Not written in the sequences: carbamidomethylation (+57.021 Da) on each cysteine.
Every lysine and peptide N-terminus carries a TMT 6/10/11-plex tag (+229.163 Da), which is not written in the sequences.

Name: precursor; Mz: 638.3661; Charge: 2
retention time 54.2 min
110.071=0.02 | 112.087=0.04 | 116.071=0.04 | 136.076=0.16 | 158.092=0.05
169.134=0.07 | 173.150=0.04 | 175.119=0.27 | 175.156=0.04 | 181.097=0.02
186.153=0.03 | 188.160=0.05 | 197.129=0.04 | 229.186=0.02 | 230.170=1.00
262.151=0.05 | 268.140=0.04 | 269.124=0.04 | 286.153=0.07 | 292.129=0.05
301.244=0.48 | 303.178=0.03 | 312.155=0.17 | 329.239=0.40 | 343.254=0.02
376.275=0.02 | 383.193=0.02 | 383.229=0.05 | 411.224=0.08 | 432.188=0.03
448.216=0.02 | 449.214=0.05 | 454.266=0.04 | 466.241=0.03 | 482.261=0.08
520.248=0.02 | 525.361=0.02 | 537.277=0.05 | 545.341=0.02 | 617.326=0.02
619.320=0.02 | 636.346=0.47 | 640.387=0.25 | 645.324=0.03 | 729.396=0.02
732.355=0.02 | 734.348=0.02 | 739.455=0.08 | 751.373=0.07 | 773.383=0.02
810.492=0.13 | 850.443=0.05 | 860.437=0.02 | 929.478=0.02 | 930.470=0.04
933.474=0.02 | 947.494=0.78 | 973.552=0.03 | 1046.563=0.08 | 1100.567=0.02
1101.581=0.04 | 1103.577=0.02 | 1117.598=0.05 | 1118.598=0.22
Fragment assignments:
imm. R-17: 112.087
imm. Y: 136.076
y1-17: 158.092
internal-PV-28: 169.134
y1: 175.119
internal-PV: 197.129
whole tag: 230.170
y2-17: 286.153
internal-YQ: 292.129
a1: 301.244
y2: 303.178
internal-PVD: 312.155
b1: 329.239
internal-PVDV: 411.224
y3-17: 449.214
y3: 466.241
internal-PVDVA: 482.261
y4-17: 520.248
b3: 525.361
y4: 537.277
y5-17: 619.320
y5: 636.346
b4: 640.387
internal-PVDVAY: 645.324
y6-17: 734.348
b5: 739.455
y6: 751.373
b6: 810.492
y7: 850.443
y8-18: 929.478
y8-17: 930.470
y8: 947.494
b7: 973.552
Putative peptide: VPVDVAYQR
Probability correct: 99%
Calculated monoisotopic mass: 1274.7186 Da; Error: -0.7 ppm; Bond coverage: 8 of 8; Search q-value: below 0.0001; Neutral mass: 1274.718 Da; Stretches of unproven order: none

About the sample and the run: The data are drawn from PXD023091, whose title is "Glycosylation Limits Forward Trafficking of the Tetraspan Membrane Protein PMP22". Origin (species): Homo sapiens. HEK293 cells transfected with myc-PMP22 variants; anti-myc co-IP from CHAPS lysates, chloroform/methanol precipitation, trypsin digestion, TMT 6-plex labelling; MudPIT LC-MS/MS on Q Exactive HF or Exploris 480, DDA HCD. Experimental condition: strain: HEK293; material: cell lysate; treatment: anti-myc co-immunoprecipitation (PMP22 bait); extract: anti-myc immunoprecipitate; method: TMT 6-plex, MudPIT LC-MS/MS. The proteins underwent trypsin digestion. MS2 fragmentation method: HCD.